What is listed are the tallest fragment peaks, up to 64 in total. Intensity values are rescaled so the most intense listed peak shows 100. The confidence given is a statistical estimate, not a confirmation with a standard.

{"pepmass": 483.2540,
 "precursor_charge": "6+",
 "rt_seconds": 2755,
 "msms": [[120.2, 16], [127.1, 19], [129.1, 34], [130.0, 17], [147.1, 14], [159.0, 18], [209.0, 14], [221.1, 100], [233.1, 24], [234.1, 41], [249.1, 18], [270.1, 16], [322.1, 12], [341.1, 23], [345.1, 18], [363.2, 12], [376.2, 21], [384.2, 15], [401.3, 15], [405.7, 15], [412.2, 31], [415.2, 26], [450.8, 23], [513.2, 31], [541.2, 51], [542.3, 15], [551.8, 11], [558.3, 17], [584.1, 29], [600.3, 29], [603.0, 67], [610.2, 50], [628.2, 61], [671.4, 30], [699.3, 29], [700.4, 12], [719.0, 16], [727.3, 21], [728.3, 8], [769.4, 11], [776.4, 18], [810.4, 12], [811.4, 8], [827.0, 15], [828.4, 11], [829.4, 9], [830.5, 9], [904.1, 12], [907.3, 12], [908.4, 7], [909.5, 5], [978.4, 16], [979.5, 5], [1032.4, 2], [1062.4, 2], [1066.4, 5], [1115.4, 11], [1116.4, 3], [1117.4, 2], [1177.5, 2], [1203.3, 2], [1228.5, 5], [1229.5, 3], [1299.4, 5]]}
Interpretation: RLAAESVTFIGPDTHAIHAMGDKIESK - 99%
Mods: none; Monoisotopic mass: 2893.4756 Da; Explained intensity: 68%; Backbone bonds with an ion: 20 of 26; Order not fixed by the main ion series: R1-L2, F9-I10, H15-A16, G21-I24
Fragment ions: imm. F = 120.2, a1 or y1-H2O = 129.1, y1 = 147.1, y2 = 234.1, b2 = 270.1, b3 = 341.1, y3-H2O = 345.1, y3 = 363.2, a4 = 384.2, b4 = 412.2, b8^2 = 415.2, y14^3 or a5 = 513.2, b5 = 541.2, b5+i = 542.3, y15^3 = 551.8, y10^2 = 558.3, y16^3 = 584.1, a6 = 600.3, y17^3 = 603.0, b6-H2O = 610.2, b6 = 628.2, a7 = 699.3, y13^2 = 719.0, b7 = 727.3, b7+i = 728.3, y14^2 = 769.4, y7 = 776.4, b8-H2O = 810.4, y15^2 = 827.0, b8 = 828.4, y17^2 = 904.1, y8 = 907.3, y8+i = 908.4, y9 = 978.4, y9+i = 979.5, y10 = 1115.4, y10+i = 1116.4, y22^2 = 1177.5, y11 = 1228.5, y11+i = 1229.5

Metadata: This one is from Xenopus laevis. Sample details: material: egg extract; extract: biotinylated H3.3 N-terminal tail peptide pull-down, streptavidin beads. Enzyme: trypsin. The measurements used Orbitrap Fusion as the mass spectrometer and HCD for fragmentation. Fragment tolerance: 0.5 m/z.